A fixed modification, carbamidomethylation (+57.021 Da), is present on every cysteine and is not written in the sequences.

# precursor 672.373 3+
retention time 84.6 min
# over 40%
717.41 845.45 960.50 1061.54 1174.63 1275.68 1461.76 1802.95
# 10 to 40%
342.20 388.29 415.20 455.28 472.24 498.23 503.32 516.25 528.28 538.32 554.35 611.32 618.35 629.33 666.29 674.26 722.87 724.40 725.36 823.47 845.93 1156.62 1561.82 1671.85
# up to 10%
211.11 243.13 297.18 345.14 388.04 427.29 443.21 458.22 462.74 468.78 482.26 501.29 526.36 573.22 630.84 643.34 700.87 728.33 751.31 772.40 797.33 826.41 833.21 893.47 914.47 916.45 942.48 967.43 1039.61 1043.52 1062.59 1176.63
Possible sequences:
* LVLEVWTLTNEVDDLKK	99%
Modified residues: none; Elemental formula: C92H151N21O29; Intensity explained: 70%; Precursor neutral mass: 2014.097 Da
Peak assignments:
388.29: y3
503.32: y4
618.35: y5
717.41: y6
960.50: y8
1061.54: y9
1174.63: y10
1275.68: y11
1461.76: y12
845.45: y14²⁺
1802.95: y15
554.35: b5
942.48: y8-H2O
472.24: y8-NH3²⁺
1043.52: y9-H2O
1156.62: y10-H2O
629.33: y11-H2O²⁺
722.87: y12-NH3²⁺
772.40: y13-NH3²⁺
1671.85: y14-H2O
893.47: y15-NH3²⁺
823.47: b7-H2O
526.36: a5
243.13: int. LE
342.20: int. VLE
458.22: int. LTNE
516.25: int. EVWT
528.28: int. LEVW

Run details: Peptides were produced with trypsin as the protease. Instrument of acquisition: timsTOF Pro.